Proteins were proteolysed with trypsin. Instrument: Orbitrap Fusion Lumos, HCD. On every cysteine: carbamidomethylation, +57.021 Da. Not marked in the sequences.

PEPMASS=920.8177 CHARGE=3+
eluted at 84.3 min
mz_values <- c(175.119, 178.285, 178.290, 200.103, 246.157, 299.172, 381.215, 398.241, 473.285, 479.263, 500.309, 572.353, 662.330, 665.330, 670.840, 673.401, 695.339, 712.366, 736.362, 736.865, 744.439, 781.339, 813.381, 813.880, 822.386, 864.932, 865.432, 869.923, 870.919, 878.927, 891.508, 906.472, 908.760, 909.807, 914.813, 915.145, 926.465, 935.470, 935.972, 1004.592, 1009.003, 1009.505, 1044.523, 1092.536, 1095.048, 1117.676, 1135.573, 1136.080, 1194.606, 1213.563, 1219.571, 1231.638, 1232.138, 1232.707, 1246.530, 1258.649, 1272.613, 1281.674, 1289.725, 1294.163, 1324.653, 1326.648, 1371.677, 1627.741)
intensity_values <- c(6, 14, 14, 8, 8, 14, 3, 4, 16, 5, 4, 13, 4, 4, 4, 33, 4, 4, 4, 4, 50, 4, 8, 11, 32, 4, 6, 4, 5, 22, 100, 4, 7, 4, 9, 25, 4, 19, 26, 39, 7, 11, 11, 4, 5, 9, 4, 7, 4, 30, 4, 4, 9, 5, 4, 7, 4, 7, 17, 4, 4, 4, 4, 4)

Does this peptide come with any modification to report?
No modification to report.

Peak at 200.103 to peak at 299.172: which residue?
The spacing of 99.069 matches valine (V), whose residue mass is 99.068.

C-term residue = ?
Arginine, R.

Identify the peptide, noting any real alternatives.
{"QAVVDQAKLEEEMGDLLFATVNLAR": "99%"}

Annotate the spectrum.
175.12 y1 | 246.16 y2 | 473.29 y4 | 572.35 y5 | 673.40 y6 | 744.44 y7 | 891.51 y8 | 1004.59 y9 | 1117.68 y10 | 1232.71 y11 | 1289.73 y12 | 1231.64 y22^2+ | 200.10 b2 | 299.17 b3 | 398.24 b4 | 712.37 b7 | 670.84 b12^2+ | 736.36 b13^2+ | 822.39 b15^2+ | 878.93 b16^2+ | 935.47 b17^2+ | 1009.00 b18^2+ | 1044.52 b19^2+ | 1095.05 b20^2+ | 381.22 b4-NH3 | 695.34 b7-NH3 | 1194.61 b11-NH3 | 662.33 b12-NH3^2+ | 813.38 b15-H2O^2+ | 869.92 b16-H2O^2+ | 926.47 b17-H2O^2+ | 1135.57 b21-H2O^2+ | 914.81 parent-H2O^3+ | 915.15 parent-NH3^3+ | 736.87 b13^2+ M+1 | 813.88 b15-H2O^2+ M+1 | 935.97 b17^2+ M+1 | 1009.51 b18^2+ M+1 | 1136.08 b21-H2O^2+ M+1 | 1232.14 y22^2+ M+1

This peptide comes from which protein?
Nucleoside triphosphate pyrophosphohydrolase (mazG, P0AEY4), residues 182 to 206.

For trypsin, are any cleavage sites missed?
1 missed, following K8.

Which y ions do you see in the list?
y1, y2, y4, y5, y6, y7, y8, y9, y10, y11, y12 and y22.